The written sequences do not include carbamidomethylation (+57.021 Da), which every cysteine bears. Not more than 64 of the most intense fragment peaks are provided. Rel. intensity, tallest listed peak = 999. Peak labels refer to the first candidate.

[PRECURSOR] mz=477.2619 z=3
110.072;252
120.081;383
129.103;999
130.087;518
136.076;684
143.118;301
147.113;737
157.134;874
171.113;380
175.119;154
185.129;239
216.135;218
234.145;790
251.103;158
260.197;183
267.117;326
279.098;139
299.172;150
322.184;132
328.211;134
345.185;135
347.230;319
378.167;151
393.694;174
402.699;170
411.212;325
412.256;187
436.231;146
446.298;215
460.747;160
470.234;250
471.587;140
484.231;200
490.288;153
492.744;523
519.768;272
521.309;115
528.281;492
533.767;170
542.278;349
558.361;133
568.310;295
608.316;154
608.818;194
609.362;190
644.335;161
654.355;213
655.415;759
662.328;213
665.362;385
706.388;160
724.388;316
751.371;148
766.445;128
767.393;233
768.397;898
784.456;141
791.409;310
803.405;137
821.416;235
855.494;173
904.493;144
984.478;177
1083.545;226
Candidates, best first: no confident match
Observed mass: 1428.764 Da

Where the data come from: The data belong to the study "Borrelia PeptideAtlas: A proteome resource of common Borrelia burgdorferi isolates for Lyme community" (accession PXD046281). The sample originates from Borreliella burgdorferi. Sample details: run type: fraction series; strain: B31-5A4; extract: total proteome, high pH reversed-phase fractionation; fraction: fraction 13.